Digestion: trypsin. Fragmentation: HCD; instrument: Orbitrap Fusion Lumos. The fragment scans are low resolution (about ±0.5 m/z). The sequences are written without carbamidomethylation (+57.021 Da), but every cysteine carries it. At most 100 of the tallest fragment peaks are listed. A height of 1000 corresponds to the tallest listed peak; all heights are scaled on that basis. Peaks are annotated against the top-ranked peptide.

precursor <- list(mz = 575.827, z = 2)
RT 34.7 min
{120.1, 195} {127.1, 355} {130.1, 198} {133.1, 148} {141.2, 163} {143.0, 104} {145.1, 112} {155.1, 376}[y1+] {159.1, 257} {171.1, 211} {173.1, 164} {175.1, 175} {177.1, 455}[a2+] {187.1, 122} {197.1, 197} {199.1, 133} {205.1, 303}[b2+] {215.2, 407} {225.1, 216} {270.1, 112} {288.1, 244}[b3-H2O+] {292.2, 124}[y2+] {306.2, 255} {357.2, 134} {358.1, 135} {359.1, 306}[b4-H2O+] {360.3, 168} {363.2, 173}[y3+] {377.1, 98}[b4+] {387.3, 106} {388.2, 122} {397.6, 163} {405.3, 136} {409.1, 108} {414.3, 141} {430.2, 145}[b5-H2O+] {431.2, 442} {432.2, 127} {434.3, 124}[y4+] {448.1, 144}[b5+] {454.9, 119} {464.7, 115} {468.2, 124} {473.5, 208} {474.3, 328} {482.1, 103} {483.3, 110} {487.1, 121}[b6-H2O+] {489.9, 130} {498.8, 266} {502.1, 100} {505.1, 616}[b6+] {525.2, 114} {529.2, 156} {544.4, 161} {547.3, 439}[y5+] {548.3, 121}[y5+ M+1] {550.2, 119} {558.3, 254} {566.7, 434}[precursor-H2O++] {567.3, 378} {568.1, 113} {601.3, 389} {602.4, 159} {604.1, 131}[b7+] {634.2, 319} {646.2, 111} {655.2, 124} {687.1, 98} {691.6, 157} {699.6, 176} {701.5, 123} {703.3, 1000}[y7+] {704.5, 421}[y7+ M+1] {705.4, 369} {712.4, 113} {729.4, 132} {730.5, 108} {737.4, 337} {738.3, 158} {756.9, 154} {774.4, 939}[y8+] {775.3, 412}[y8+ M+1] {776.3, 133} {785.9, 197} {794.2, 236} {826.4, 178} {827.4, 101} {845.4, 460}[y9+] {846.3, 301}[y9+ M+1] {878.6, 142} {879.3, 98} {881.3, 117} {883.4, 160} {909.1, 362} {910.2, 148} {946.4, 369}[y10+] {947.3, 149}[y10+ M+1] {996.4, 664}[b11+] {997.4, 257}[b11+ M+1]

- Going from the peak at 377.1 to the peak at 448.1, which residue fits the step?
  That is a gap of 71.0, so it matches alanine (A) (residue mass 71.0).

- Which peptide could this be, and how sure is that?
  GFTAAGVLAAHK[+8.0142] (prob. 0.99)

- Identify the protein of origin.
  Pyrroline-5-carboxylate reductase (A0A480MHV6), residues 170 to 181; it is shared, with other genes numbering 11.

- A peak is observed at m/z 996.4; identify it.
  The peak at m/z 996.4 is assigned to b11+, which represents the first 11 residues (GFTAAGVLAAH), charge 1+.